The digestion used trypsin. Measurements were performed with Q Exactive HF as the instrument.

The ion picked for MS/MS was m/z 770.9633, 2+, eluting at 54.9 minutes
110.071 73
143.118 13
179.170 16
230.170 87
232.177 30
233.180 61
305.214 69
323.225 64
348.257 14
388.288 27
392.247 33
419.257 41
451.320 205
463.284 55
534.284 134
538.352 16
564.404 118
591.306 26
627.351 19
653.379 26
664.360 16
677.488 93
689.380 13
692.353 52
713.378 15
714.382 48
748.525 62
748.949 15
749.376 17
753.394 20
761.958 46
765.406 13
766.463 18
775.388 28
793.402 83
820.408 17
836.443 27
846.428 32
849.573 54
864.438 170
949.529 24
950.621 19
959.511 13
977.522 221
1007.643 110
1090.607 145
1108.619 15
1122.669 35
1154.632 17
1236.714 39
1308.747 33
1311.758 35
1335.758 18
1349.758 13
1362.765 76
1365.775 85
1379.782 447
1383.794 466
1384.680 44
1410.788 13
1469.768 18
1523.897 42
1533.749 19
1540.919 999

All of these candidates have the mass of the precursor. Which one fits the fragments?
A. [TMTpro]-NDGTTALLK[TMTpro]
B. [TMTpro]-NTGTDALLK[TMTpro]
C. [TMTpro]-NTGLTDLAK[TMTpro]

A, that is, [TMTpro]-NDGTTALLK[TMTpro]. Count the b and y ions that match: 16 for A, 10 for B and 4 for C.

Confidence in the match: 0.99
Ions assigned:
precursor+	1540.919
b7+	977.522
y1+	451.320
b6+	864.438
b8+	1090.607
b2+	534.284
y2+	564.404
y7+	1007.643
y3+	677.488
b5+	793.402
cleaved tag	305.214
y4+	748.525
y5+	849.573
b4+	692.353
precursor-H2O++	761.958
b1+	419.257
y8+	1122.669
b6-H2O+	846.428
b5-H2O+	775.388
a6+	836.443
b3+	591.306
a7+	949.529
y6+	950.621
a4+	664.360
a5+	765.406
b7-H2O+	959.511